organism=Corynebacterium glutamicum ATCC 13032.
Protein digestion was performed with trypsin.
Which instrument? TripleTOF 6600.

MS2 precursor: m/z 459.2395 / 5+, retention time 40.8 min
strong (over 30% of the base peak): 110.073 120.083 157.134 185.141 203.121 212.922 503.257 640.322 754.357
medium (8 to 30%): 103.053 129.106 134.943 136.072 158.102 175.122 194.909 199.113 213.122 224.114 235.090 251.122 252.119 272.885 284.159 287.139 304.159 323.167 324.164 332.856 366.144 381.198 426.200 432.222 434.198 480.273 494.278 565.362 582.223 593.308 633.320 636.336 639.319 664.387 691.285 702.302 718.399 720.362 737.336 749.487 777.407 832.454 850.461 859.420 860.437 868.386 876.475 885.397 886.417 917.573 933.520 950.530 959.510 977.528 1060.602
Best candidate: AIVSHRIPEGTVFMNHAQER, probability 90%
Modified residues: none; Precursor error: +0.8 ppm; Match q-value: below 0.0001; From protein: nitrate reductase (quinone) (Cgl1189, Q8NR68); Order not shown by the fragments: A1-R6, I7-G10, T11-F13
Labelled peaks:
* 175.12 = y1
* 304.16 = y2
* 432.22 = y3
* 503.26 = y4
* 640.32 = y5
* 754.36 = y6
* 885.40 = y7
* 664.39 = b6
* 1060.60 = b10
* 287.14 = y2-NH3
* 737.34 = y6-NH3
* 868.39 = y7-NH3
* 434.20 = y7-H2O++
* 157.13 = a2
* 324.16 = internal VSH
* 381.20 = internal SHR
* 110.07 = imm. H
* 120.08 = imm. F